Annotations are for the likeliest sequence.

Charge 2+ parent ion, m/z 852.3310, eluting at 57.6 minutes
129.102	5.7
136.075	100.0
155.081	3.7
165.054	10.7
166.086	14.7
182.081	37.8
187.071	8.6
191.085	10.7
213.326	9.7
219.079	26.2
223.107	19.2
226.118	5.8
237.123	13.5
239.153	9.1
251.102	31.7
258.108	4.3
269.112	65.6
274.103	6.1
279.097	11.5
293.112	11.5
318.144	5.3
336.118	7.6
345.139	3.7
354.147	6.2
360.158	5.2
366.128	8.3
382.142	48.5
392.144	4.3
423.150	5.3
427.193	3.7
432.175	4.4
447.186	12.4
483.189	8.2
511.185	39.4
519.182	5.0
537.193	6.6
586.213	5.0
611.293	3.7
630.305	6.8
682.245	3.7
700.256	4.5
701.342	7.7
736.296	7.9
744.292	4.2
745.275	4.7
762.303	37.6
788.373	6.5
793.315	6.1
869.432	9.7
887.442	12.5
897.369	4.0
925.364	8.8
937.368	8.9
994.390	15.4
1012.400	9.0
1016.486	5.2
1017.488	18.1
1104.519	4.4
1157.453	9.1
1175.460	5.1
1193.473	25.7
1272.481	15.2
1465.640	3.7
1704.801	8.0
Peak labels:
y1	182.081
y2	269.112
y3	432.175
y11	1193.473
b2	219.079
b3	382.142
b4	511.185
b6	736.296
b7	793.315
b9	937.368
b10	994.390
b11	1157.453
b12	1272.481
y2-H2O	251.102
y11-H2O	1175.460
b2-CH4SO	155.081
b3-CH4SO	318.144
b4-CH4SO	447.186
a2	191.085
a3	354.147
a4	483.189
internal PQ	226.118
internal YD	279.097
internal YE	293.112
internal GYD	336.118
internal DYS	366.128
internal SGYD	423.150
internal PQGGS	427.193
Y immonium	136.075
Best candidate: M[Oxidation]AYEPQGGSGYDYSY (confident)
Modifications: oxidation on M1
Formula: C75H98N16O28S
Monoisotopic mass: 1702.6457 Da
Bonds covered: 11 of 14
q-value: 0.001
Species: Homo sapiens
Residues the ladder does not order: M1-A2, P5-Q6, G8-S9

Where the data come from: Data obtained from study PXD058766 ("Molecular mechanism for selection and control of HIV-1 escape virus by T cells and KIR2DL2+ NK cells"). Species listed for the study: Homo sapiens and Human immunodeficiency virus 1. Sample details: strain: CD4.221-C*12:02; material: B lymphoblastoid cells; treatment: HIV-1 NL4-3 infection; genotype: virus wild type; time: 3 days post infection; extract: HLA class I peptides (W6/32 immunoprecipitation); fraction: odd fraction pool. No protease was added before measurement. Tandem mass spectra were obtained on Q Exactive HF.